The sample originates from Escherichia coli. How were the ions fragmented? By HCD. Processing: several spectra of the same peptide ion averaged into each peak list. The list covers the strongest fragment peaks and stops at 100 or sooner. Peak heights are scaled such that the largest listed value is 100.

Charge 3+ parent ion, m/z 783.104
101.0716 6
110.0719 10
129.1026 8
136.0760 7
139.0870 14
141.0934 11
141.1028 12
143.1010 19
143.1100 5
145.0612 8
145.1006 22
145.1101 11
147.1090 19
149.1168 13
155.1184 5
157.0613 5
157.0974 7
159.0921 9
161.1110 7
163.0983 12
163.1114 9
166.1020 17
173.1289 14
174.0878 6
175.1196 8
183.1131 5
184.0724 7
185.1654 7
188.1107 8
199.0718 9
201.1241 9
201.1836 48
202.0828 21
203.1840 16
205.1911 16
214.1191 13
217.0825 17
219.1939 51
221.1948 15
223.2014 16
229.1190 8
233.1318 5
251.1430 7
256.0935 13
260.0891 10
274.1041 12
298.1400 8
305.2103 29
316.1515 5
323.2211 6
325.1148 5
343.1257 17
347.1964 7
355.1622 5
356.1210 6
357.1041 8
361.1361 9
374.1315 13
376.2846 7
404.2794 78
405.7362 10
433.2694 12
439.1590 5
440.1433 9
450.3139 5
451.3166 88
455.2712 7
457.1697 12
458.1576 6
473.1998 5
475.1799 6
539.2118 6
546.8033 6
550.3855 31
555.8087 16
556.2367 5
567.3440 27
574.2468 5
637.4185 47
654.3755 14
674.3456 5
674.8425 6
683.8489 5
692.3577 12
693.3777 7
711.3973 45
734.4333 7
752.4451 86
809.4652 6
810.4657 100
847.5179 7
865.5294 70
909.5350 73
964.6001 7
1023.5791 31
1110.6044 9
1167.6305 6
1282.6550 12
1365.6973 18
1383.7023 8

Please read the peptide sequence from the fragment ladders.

Neutral precursor mass: 2346.290 Da, from m/z 783.104 at charge 3+.

y ladder (C-terminus first), start = water + proton (19.018):
y1 451.3166: +432.2988 = K(+304.21)
y2 550.3855: +99.0689 = V
y3 637.4185: +87.0330 = S
y4 752.4451: +115.0266 = a gap consistent with D
y5 865.5294: +113.0843 = L/I
y6 964.6001: +99.0707 = V
Whole peptide (MH+) minus the last y ion: 1382.70 = an open gap

b ions read from the N-terminal end; the starting point is a proton (1.007):
b1 404.2794: +403.2721 = V with the terminal +304.21
b2 567.3440: +163.0646 = Y
b3 654.3755: +87.0315 = S
b4 711.3973: +57.0218 = G
b5 810.4657: +99.0684 = V
b6 909.5350: +99.0693 = V
b7 1023.5791: +114.0441 = N
b8 1110.6044: +87.0253 = S
b9 1167.6305: +57.0261 = G
b10 1282.6550: +115.0245 = D
b11 1383.7023: +101.0473 = T

These singly charged ions give only part of the sequence: [iTRAQ8plex]-VYSGVVNSGDTVL(115.0266 Da)SVK[iTRAQ8plex]. L is written for L/I.

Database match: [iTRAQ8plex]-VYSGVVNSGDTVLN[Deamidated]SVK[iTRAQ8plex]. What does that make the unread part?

115.0266 Da is N[Deamidated], whose residues add up to 115.027.
Peptide mass: 2346.289 Da (calculated).

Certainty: very strong
Marked peaks:
mz,ion
451.32,y1
550.39,y2
637.42,y3
752.45,y4
865.53,y5
433.27,y5^2
964.60,y6
404.28,b1
567.34,b2
654.38,b3
711.40,b4
810.47,b5
909.54,b6
1023.58,b7
1110.60,b8
1167.63,b9
1282.66,b10
1383.70,b11
734.43,y4-H2O
847.52,y5-H2O
1365.70,b11-H2O
376.28,a1
129.10,int GV-CO
145.06,int SG
157.10,int GV
173.13,int TV-CO
174.09,int NS-CO
183.11,int TV-H2O
184.07,int NS-H2O
199.07,int DT-H2O
201.12,int TV
202.08,int NS
214.12,int VN
217.08,int DT
229.12,int LN[Deamidated]
256.09,int GDT-H2O
260.09,int SGD
274.10,int GDT
298.14,int DTV-H2O
316.15,int DTV
361.14,int SGDT
374.13,int NSGD
136.08,imm(Y)
305.21,tag ion